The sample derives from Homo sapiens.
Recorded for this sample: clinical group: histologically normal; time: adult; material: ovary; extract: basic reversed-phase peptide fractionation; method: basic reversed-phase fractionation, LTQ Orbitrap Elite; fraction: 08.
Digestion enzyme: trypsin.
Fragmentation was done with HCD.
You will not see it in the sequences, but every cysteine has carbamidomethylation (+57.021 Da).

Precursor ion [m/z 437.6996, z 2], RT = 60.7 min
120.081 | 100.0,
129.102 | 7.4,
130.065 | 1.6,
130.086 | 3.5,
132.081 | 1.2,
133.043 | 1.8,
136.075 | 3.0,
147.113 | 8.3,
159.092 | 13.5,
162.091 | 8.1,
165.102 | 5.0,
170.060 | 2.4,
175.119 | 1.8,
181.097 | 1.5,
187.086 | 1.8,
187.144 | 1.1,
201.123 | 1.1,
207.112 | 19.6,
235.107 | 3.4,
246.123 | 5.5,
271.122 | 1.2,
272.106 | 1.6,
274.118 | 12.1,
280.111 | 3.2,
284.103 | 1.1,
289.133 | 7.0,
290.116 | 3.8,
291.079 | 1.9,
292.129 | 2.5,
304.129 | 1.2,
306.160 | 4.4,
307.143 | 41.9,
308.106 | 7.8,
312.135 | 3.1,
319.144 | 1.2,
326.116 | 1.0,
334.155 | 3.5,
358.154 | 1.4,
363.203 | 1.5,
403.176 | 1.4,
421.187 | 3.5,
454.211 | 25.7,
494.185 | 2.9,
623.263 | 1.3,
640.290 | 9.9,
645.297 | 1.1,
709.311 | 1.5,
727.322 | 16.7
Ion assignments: F immonium at 120.081 | y1-H2O at 129.102 | y1-NH3 at 130.086 | C(cam) immonium at 133.043 | y1 at 147.113 | W immonium at 159.092 | a2 at 207.112 | b2 at 235.107 | internal SW-CO at 246.123 | internal SW at 274.118 | internal FC-CO at 280.111 | y2-H2O at 289.133 | y2-NH3 at 290.116 | internal WF-CO at 306.160 | y2 at 307.143 | internal FC at 308.106 | y4-NH3^2+ at 312.135 | internal WF at 334.155 | b3-H2O at 403.176 | b3 at 421.187 | y3 at 454.211 | internal WFC at 494.185 | y4-NH3 at 623.263 | y4 at 640.290 | y5-H2O at 709.311 | y5 at 727.322
Rank 1: FSWFCK (prob. 99%)
Modifications: only the fixed ones | Calculated mass: 873.3843 Da | Error: +0.3 ppm | Share of listed intensity explained: 88% | Bond coverage: 5 of 5 | Order not fixed by the main ion series: none